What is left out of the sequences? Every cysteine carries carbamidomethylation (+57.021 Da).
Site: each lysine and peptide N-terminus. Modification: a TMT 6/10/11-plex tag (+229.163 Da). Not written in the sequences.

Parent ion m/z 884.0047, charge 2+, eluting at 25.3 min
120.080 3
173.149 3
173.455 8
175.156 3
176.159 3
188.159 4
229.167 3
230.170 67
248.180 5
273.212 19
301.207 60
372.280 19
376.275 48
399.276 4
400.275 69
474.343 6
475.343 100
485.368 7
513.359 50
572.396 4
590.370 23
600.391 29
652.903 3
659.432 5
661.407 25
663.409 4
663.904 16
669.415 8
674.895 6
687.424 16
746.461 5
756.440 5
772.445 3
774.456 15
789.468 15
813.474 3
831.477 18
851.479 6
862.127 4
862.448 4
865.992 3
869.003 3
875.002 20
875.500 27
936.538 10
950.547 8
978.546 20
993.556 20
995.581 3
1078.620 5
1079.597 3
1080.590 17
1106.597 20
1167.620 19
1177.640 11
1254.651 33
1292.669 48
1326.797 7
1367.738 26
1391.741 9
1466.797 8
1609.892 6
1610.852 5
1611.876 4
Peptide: AVLSSSGFQADVK
Confidence in the match: high, 99%
PTMs: only the fixed ones; Chemical formula: C73[13C]8H133N17[15N]2O24; Calculated monoisotopic mass: 1765.9980 Da; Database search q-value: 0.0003; From protein: Proteasome subunit beta type-1 (PBF1, P42742); Residues: 56-68
Assigned peaks: immonium F 120.08 | tag ion 230.17 | a(1) 273.21 | b(1) 301.21 | a(2) 372.28 | y(1) 376.28 | b(2) 400.28 | y(2) 475.34 | a(3) 485.37 | b(3) 513.36 | a(4) 572.40 | y(3) 590.37 | b(4) 600.39 | a(5) 659.43 | y(4) 661.41 | b(5)-H2O 669.42 | b(5) 687.42 | a(6) 746.46 | b(6)-H2O 756.44 | y(5)-NH3 772.45 | b(6) 774.46 | y(5) 789.47 | b(7) 831.48 | precursor-H2O^2 875.00 | precursor-NH3^2 875.50 | y(6) 936.54 | a(8) 950.55 | b(8) 978.55 | y(7) 993.56 | y(8) 1080.59 | b(9) 1106.60 | y(9) 1167.62 | b(10) 1177.64 | y(10) 1254.65 | b(11) 1292.67 | y(11) 1367.74 | b(12) 1391.74 | y(12) 1466.80

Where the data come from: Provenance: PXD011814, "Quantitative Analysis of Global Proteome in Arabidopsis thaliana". The sample derives from Arabidopsis thaliana. Enzymatic digestion was performed using trypsin. Mass spectrometer: Q Exactive. Fragmentation method: HCD.